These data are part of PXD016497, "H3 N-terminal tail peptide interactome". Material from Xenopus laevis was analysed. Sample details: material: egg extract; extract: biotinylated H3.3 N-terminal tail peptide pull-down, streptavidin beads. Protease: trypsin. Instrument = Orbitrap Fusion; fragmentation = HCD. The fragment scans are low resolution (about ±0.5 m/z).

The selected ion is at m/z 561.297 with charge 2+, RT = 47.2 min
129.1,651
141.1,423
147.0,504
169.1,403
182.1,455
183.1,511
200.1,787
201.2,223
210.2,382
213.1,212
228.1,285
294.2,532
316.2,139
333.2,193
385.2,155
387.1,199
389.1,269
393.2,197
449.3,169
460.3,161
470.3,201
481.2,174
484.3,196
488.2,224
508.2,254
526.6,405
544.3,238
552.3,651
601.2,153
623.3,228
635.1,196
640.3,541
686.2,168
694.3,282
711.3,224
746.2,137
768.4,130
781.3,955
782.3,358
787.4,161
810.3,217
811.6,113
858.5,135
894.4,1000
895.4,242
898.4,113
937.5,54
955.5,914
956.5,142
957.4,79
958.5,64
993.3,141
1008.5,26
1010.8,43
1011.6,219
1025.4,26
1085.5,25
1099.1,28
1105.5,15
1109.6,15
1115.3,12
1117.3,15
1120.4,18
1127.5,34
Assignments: 147.0 [y(1)], 294.2 [y(2)], 393.2 [y(3)], 508.2 [y(4)], 623.3 [y(5)], 694.3 [y(6)], 781.3 [y(7)], 894.4 [y(8)], 228.1 [b(2)], 129.1 [y(1)-H2O], 210.2 [b(2)-H2O], 481.2 [b(5)-H2O], 711.3 [b(7)-H2O], 810.3 [b(8)-H2O], 200.1 [a(2)], 552.3 [precursor-H2O++], 782.3 [y(7) iso1], 895.4 [y(8) iso1]
Likeliest peptide: QVISADDVFK, 0.99
Backbone bonds with an ion: 8 of 9 | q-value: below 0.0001 | Measured neutral mass: 1120.579 Da